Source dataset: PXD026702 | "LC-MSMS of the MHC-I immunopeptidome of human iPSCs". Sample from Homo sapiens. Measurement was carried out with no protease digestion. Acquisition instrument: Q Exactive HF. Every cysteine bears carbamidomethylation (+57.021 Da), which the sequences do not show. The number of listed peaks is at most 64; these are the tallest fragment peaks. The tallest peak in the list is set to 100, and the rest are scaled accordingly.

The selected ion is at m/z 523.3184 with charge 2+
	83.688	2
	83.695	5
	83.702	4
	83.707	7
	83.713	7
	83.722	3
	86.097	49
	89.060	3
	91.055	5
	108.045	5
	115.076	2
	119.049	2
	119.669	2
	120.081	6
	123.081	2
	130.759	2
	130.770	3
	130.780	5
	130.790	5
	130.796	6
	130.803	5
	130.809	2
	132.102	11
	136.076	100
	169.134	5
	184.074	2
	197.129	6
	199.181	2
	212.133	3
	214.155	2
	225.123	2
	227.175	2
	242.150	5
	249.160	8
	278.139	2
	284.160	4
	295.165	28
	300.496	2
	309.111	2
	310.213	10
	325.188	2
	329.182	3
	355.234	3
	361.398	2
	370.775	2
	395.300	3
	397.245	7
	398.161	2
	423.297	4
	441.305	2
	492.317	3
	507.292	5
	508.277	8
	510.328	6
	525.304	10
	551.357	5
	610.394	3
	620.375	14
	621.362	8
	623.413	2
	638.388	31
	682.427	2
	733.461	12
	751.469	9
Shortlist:
1. QLSPVLLYL 0.99
Elemental formula: C51H84N10O13; Bond coverage: 6 of 8; Taxon: Homo sapiens; Order not fixed by the main ion series: Q1-L2, P4-V5
What each peak is:
  132.102 y1
  295.165 y2
  242.150 b2
  329.182 b3
  525.304 b5
  638.388 b6
  751.469 b7
  225.123 b2-NH3
  507.292 b5-H2O
  508.277 b5-NH3
  620.375 b6-H2O
  621.362 b6-NH3
  733.461 b7-H2O
  214.155 a2
  610.394 a6
  169.134 internal-PV-CO
  197.129 internal-PV
  199.181 internal-LL-CO
  227.175 internal-LL
  284.160 internal-SPV
  310.213 internal-PVL
  397.245 internal-LSPV
  423.297 internal-PVLL
  86.097 Imm-L/I
  136.076 Imm-Y